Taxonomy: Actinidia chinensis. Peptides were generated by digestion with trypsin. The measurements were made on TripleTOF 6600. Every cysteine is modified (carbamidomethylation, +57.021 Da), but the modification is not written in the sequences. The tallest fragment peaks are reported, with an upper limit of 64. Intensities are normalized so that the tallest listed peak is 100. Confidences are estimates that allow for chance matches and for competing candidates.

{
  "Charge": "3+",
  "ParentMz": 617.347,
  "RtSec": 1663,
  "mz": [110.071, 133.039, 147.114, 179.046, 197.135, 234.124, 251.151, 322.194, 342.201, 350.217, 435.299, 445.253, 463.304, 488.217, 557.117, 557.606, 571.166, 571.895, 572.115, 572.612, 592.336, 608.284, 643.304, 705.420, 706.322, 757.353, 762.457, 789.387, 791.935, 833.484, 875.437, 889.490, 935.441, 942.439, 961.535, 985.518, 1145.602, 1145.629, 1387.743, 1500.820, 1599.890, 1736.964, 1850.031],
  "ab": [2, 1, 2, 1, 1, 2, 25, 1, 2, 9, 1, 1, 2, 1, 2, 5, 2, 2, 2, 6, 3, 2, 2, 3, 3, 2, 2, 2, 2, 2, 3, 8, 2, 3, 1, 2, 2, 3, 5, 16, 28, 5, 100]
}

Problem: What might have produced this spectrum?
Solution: LHVIELGAQPGRPSFTK
Match probability: 99%

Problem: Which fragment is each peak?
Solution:
110.071 H immonium
147.114 y1
251.151 b2
342.201 int(VIE)
350.217 b3
445.253 y8(2+)
463.304 b4
592.336 b5
705.420 b6
762.457 b7
791.935 y15-NH3(2+)
833.484 b8
889.490 y8
961.535 b9
1145.602 y11
1387.743 y13
1500.820 y14
1599.890 y15
1736.964 y16
1850.031 prec

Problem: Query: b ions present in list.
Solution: b2, b3, b4, b5, b6, b7, b8 and b9.

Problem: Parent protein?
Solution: Clathrin heavy chain (CEY00_Acc01562, A0A2R6RWQ9), residues 249 to 265 (shared; other genes: 1).

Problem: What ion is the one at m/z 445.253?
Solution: That peak, m/z 445.253, is y8(2+): the last 8 residues (PGRPSFTK), charge 2+.

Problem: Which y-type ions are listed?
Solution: y1, y8, y11, y13, y14, y15 and y16.